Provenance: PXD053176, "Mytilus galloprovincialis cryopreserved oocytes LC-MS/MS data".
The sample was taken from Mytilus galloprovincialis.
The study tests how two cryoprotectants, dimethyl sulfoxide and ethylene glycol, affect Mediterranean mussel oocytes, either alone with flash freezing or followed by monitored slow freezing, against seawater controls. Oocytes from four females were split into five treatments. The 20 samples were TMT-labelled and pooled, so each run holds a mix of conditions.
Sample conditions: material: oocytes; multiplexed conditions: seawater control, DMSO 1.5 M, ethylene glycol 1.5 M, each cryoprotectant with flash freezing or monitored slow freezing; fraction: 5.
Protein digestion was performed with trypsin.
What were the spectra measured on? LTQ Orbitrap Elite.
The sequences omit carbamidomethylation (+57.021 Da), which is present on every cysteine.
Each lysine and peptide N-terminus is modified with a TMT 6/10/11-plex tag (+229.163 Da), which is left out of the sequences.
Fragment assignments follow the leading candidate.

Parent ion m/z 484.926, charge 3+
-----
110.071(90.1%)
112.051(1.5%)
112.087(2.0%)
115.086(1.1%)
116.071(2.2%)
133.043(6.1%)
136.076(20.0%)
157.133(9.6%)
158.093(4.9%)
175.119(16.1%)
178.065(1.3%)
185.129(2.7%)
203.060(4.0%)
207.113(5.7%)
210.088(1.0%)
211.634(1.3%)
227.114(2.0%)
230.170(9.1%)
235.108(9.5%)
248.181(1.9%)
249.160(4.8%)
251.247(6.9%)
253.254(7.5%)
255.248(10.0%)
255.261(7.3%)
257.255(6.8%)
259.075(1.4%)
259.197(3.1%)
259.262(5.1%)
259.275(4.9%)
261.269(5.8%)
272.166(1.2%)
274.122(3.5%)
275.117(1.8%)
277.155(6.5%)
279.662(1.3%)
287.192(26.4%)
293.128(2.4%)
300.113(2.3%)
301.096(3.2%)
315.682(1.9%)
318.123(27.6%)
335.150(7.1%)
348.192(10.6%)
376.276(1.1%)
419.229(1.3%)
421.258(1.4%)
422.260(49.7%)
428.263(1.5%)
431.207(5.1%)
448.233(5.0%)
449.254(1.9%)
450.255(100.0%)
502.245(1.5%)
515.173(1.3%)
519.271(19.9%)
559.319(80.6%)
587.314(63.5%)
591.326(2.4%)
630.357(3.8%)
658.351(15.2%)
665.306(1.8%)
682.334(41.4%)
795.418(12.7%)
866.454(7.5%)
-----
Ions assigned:
ion	m/z
y1	175.119
y2	335.150
y3	448.233
y4	519.271
y5	682.334
y6	795.418
y7	866.454
b1	287.192
b2	450.255
b3	587.314
b4	658.351
y1-NH3	158.093
y2-NH3	318.123
y3-NH3	431.207
y4-NH3	502.245
y5-NH3	665.306
a1	259.197
a2	422.260
a3	559.319
a4	630.357
int AI-CO	157.133
int AI	185.129
int YA-CO	207.113
int YA	235.108
int IY-CO	249.160
int IC	274.122
int IY	277.155
int AIY	348.192
int AIYA	419.229
immonium H	110.071
immonium R-NH3	112.087
immonium C(cam)	133.043
immonium Y	136.076
intact tag	230.170
Shortlist:
#1 GYHAIYAICR, probability 99%
Modified residues: only the fixed ones
Formula: C63[13C]4H102N17[15N]O16S
Calculated mass: 1451.7546 Da
Backbone bonds with an ion: 9 of 9
Observed mass: 1451.756 Da
Order not fixed by the main ion series: none